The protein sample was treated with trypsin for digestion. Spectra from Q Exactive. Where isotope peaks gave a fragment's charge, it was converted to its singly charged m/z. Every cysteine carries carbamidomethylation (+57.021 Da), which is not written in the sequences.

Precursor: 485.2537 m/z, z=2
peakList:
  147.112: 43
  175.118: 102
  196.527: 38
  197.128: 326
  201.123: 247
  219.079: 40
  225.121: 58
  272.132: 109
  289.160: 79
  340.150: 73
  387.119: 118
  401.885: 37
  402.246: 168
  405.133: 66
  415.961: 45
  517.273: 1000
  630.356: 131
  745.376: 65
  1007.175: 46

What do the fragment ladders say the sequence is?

Neutral precursor mass: 968.493 Da, from m/z 485.2537 at charge 2+.

y ladder from the C-terminus, baseline water + proton = 19.018:
y1 175.118: +156.100 = R
y2 289.160: +114.042 = N
y3 402.246: +113.086 = L/I
y4 517.273: +115.027 = D
y5 630.356: +113.083 = L/I
y6 745.376: +115.020 = D
What remains between the final y ion and the whole peptide (MH+)? 224.12 = unidentified residues

b ladder as read from the N-terminus, with a proton (1.007) as the base:
b? 225.121: +224.114 = unidentified residues
b? 340.150: +115.029 = D

Putting the steps together: <224.114>DLDLNR. This is not a full sequence. I and L are not distinguished.

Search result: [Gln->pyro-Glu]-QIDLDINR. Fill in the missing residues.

[Gln->pyro-Glu]-QI weighs 224.116, for the gap of 224.114.
Whole peptide: calculated 968.493 Da, measured 968.493.

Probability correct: 99%
Interpreted peaks:
175.118	y1 +R
289.160	y2 +N
402.246	y3 +I
517.273	y4 +D
630.356	y5 +L
745.376	y6 +D
225.121	b2 +[Gln->pyro-Glu]-QI
340.150	b3 +D
272.132	y2-NH3
197.128	a2